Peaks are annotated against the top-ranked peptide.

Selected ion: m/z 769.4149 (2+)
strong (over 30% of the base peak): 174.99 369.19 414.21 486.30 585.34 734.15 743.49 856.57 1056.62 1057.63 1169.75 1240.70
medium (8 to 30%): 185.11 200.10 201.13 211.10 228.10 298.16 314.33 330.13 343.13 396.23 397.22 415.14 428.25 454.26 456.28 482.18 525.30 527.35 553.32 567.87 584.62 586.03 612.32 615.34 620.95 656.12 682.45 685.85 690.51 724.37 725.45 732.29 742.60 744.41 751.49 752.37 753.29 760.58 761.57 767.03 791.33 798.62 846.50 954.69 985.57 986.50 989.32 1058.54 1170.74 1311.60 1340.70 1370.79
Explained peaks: 585.34: y10^2, 1056.62: y9, 743.49: y6, 1057.63: y9 isotope, 174.99: y1, 734.15: y13^2, 486.30: y4, 1240.70: y11, 369.19: b4, 1169.75: y10, 856.57: y7, 298.16: b3, 620.95: y11^2, 985.57: y8, 682.45: b7, 615.34: y5, 1170.74: y10 isotope, 744.41: y6 isotope, 454.26: a5, 525.30: a6, 760.58: parent-H2O^2, 482.18: b5, 553.32: b6, 986.50: y8 isotope
Proposed peptides:
* APEALAEIKEPVDR	confident
Modified residues: none
Formula: C67H112N18O23
Calculated mass: 1536.8148 Da
Error: +0.3 ppm
Bonds covered: 10 of 13
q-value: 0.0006

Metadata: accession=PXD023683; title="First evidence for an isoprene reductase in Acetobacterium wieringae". Conditions of this sample: organism: enrichment culture (Acetobacterium wieringae and Comamonas sp.); material: cells; medium: H2/bicarbonate minimal medium; treatment: no isoprene; time: 10 days. Digested with trypsin. Instrument = Orbitrap Fusion Lumos; fragmentation = HCD. Fragment masses are of low resolution, good to about 0.5 m/z.